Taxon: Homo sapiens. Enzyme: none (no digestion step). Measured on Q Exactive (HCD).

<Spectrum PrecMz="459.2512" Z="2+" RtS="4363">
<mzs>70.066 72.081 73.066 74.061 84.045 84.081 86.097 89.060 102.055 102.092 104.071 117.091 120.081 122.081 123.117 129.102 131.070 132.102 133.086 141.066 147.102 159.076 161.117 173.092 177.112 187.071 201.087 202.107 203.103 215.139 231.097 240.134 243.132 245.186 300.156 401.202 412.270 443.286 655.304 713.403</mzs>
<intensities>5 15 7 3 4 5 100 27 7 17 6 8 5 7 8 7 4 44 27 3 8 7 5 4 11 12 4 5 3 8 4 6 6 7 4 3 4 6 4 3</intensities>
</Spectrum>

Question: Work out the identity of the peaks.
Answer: 74.061: imm(T) | 84.045: imm(E-H2O) | 86.097: imm(L/I) | 102.055: imm(E) | 132.102: y_1 | 159.076: a_2 | 187.071: b_2 | 215.139: int(LT) | 243.132: int(EL) | 245.186: y_2 | 300.156: b_3 | 401.202: b_4 | 655.304: b_7-H2O

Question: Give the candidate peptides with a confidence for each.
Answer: GELTQGSLL
Match probability: 98%
Competing matches: none

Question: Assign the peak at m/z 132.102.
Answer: m/z 132.102 is y_1: the last residue (L), charge 1+.